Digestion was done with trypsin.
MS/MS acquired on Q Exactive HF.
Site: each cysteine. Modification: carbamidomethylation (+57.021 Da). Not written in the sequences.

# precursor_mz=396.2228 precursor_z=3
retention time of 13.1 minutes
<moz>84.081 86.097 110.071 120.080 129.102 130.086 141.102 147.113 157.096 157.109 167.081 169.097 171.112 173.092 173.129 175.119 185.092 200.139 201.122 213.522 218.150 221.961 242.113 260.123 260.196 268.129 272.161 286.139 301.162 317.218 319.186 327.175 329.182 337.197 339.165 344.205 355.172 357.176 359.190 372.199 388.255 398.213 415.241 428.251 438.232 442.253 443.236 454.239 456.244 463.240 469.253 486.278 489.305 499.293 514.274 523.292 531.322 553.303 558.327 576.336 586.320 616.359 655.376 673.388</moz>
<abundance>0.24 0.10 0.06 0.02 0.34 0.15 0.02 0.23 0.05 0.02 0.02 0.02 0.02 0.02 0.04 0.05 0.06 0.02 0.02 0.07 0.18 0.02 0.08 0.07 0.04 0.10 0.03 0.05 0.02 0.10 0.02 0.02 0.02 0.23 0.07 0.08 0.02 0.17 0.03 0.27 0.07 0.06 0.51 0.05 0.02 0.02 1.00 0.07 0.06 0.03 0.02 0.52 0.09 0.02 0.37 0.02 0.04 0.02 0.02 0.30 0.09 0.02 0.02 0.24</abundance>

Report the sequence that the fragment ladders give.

The precursor's neutral mass is 1185.647 Da, given m/z 396.2228 and charge 3+.

y ladder, read from the C-terminal end, beginning with water plus a proton (19.018):
y1 147.113: +128.095 = K
y2 218.150: +71.037 = A
y3 317.218: +99.068 = V
y4 388.255: +71.037 = A
y5 489.305: +101.050 = T
y6 576.336: +87.031 = S
y7 673.388: +97.052 = P
Subtract the last y ion from the whole peptide (MH+): 513.27 = residues left unassigned

b ions in order from the N-terminus, measured from a proton (1.007):
b(n) 301.162: +300.155 = residues left unassigned
b(n) 372.199: +71.037 = A
b(n) 443.236: +71.037 = A
b(n) 514.274: +71.038 = A

Together the steps give [gap 300.155]AAAPSTAVAK, with each open stretch written as its mass.

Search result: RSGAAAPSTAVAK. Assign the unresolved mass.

Gap 300.155 -> RSG (300.155)
Its calculated mass is 1185.647 Da, and the precursor gives 1185.647.

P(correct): 99%
Peak annotations: b5 = 443.236, a6 = 486.278, a5 = 415.241, b6 = 514.274, y1-H2O = 129.102, y6 = 576.336, b4 = 372.199, immonium K-NH3 = 84.081, y7 = 673.388, y7++ = 337.197, y1 = 147.113, y2 = 218.150, int APST = 357.176, y1-NH3 = 130.086, int PST-H2O = 268.129, y3 = 317.218, y5 = 489.305, int STA-H2O = 242.113, a4 = 344.205, y4 = 388.255, int STA = 260.123, int PSTAV = 456.244, int PS = 185.092, int PST = 286.139, int PS-CO = 157.096, int STAV = 359.190, int TAV = 272.161, b4-NH3 = 355.172, b3 = 301.162, y6-H2O = 558.327, y2-NH3 = 201.122, int AP-CO = 141.102, int PS-H2O = 167.081, int TA = 173.092, y2-H2O = 200.139, int AV = 171.112, y7-H2O = 655.376, int AP = 169.097